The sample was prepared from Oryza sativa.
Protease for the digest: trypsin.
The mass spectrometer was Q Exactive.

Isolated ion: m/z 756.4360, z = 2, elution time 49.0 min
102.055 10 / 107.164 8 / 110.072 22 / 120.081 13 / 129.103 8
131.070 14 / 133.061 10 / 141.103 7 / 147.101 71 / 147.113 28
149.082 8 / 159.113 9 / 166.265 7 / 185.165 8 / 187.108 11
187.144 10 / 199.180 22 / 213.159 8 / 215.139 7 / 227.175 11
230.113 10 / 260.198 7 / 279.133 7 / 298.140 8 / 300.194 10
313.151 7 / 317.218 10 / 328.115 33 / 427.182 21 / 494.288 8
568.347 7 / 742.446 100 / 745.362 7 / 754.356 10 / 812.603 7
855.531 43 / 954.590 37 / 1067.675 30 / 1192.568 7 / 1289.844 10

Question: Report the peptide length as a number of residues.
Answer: 15 residues.

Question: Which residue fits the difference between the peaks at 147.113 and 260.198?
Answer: Subtraction gives 113.085, which matches the residue mass of leucine or isoleucine (L/I) (113.084).

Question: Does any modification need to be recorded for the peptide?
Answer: No modification to report.

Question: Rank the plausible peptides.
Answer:
* EESVIVLPGSALGLK [firm, 99%]

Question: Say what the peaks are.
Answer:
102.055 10 [a1] / 107.164 8 [?] / 110.072 22 [?] / 120.081 13 [?] / 129.103 8 [y1-H2O]
131.070 14 [?] / 133.061 10 [?] / 141.103 7 [?] / 147.101 71 [?] / 147.113 28 [y1]
149.082 8 [?] / 159.113 9 [internal SV-CO] / 166.265 7 [?] / 185.165 8 [internal VI-CO] / 187.108 11 [internal SV]
187.144 10 [?] / 199.180 22 [?] / 213.159 8 [internal VI] / 215.139 7 [?] / 227.175 11 [?]
230.113 10 [?] / 260.198 7 [y2] / 279.133 7 [?] / 298.140 8 [?] / 300.194 10 [y3-NH3]
313.151 7 [internal PGSA] / 317.218 10 [y3] / 328.115 33 [b3-H2O] / 427.182 21 [b4-H2O] / 494.288 8 [?]
568.347 7 [?] / 742.446 100 [y8] / 745.362 7 [?] / 754.356 10 [?] / 812.603 7 [?]
855.531 43 [y9] / 954.590 37 [y10] / 1067.675 30 [y11] / 1192.568 7 [?] / 1289.844 10 [?]

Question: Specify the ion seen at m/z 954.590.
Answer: Assignment for m/z 954.590: y10, i.e. the last 10 residues (VLPGSALGLK), charge 1+.

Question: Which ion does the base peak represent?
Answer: That peak, m/z 742.446, is y8: the last 8 residues (PGSALGLK), charge 1+.

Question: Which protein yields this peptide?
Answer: nicotianamine aminotransferase (Os02g0302700, A0A0P0VI38), residues 392 to 406 (shared; other genes: 1).